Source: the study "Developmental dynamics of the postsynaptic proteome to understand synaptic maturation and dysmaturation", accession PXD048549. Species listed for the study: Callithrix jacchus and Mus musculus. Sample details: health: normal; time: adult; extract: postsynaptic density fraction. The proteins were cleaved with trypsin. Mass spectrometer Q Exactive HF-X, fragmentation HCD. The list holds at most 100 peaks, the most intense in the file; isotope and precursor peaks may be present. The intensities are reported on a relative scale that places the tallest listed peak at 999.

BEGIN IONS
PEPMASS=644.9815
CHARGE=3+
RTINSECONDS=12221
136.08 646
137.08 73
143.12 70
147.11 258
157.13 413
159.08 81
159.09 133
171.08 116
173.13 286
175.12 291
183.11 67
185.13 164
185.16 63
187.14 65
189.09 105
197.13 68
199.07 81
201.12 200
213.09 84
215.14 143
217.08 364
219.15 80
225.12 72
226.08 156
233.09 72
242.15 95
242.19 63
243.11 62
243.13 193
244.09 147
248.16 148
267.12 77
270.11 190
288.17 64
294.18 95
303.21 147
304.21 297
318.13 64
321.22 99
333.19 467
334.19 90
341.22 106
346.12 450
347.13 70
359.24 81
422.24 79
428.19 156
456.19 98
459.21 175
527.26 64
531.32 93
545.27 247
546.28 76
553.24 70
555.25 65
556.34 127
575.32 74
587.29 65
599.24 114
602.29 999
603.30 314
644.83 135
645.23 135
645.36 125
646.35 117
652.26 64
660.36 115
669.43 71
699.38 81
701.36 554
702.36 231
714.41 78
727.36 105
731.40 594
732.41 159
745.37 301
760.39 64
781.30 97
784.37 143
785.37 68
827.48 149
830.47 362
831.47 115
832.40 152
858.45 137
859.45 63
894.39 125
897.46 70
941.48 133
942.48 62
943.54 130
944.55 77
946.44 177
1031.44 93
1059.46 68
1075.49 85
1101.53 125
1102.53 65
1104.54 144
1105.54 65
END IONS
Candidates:
- LKDTESAIENMVGPDWK, probability 99%
Modifications: none; Error: -3.7 ppm; Intensity explained: 35%; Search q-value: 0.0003; Protein: Dynamin-like GTPase OPA1, mitochondrial (OPA1, U3DNY8); Protein positions: 811-827; Precursor neutral mass: 1931.923 Da; Residues whose order the peaks leave open: L1-K2, D3-A7, P14-D15
Ion assignments: 147.11 y1, 333.19 y2, 545.27 y4, 602.29 y5, 701.36 y6, 832.40 y7, 946.44 y8, 1075.49 y9, 242.19 b2, 745.37 b7, 858.45 b8, 1101.53 b10, 527.26 y4-H2O, 727.36 b7-H2O, 270.11 int(GPD), 318.13 int(TES), 346.12 int(DTE), 456.19 int(GPDW), 159.09 imm. W, 334.19 y2 13C, 347.13 int(DTE) 13C, 603.30 y5 13C, 702.36 y6 13C, 859.45 b8 13C, 1102.53 b10 13C
Probably mixed in: KKDALLSALSIQNYHLEC[+58.0055]NETK/4 at m/z 644.83, with 248.16 y2, 556.34 b5, 652.26 y5, 669.43 b6, 781.30 y6, 894.39 y7, 1031.44 y8